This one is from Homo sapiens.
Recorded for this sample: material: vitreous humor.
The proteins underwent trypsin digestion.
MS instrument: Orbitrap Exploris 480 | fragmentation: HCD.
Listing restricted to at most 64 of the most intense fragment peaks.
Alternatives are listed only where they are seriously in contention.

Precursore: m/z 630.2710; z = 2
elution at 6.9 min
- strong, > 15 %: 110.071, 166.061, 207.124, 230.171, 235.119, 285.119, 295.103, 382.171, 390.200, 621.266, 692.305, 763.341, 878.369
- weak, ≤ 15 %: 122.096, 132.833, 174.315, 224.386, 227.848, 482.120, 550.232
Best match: [TMT6plex]-C[Carbamidomethyl]C[Carbamidomethyl]AAADPHE - near certain
Mods: a TMT 6/10/11-plex tag on the N-terminus, carbamidomethylation on C1 and carbamidomethylation on C2 | Molecular formula: C47[13C]4H79N14[15N]O18S2 | Theoretical neutral mass: 1258.5273 Da | Precursor error: +0.1 ppm | Bond coverage: 7 of 8 | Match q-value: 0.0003 | Specificity: one end was not made by the enzyme
Annotated peaks: b(6) = 878.37, int(PH) = 235.12, y(2) = 285.12, Imm-H = 110.07, b(3) = 621.27, y(3) = 382.17, b(4) = 692.31, whole tag = 230.17, int(PH-CO) = 207.12, b(1) = 390.20, b(5) = 763.34, b(2) = 550.23